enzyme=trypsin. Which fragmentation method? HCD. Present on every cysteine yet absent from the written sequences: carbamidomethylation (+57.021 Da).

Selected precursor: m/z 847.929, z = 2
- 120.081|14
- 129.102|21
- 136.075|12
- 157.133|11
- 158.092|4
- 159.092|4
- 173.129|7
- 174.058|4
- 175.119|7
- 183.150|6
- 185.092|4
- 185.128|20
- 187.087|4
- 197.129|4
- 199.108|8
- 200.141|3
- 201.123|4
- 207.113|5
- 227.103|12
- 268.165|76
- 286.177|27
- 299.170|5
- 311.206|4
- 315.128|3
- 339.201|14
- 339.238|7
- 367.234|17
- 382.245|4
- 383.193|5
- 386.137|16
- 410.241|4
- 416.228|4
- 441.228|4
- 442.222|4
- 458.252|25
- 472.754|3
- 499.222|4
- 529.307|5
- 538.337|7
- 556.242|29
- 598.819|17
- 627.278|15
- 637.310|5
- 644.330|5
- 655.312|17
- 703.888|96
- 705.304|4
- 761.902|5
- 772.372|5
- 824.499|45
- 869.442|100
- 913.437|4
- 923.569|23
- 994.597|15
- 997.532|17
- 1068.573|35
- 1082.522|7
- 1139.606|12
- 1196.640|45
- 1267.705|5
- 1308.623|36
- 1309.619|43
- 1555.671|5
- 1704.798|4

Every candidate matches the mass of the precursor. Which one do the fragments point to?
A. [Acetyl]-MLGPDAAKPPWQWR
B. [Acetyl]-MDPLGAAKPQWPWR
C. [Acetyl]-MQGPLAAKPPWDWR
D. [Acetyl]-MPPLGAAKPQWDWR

(B)

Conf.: 0.99
Peak assignments: 175.119 -> y1; 458.252 -> y3; 644.330 -> y4; 869.442 -> y6; 997.532 -> y7; 1068.573 -> y8; 1139.606 -> y9; 1196.640 -> y10; 598.819 -> y10 2+; 703.888 -> y12 2+; 174.058 -> b1; 386.137 -> b3; 499.222 -> b4; 556.242 -> b5; 627.278 -> b6; 158.092 -> y1-NH3; 441.228 -> y3-NH3; 200.141 -> int. AK; 268.165 -> int. PLG; 339.201 -> int. PLGA; 383.193 -> int. DPLG; 410.241 -> int. PLGAA; 538.337 -> int. PLGAAK; 159.092 -> imm(W)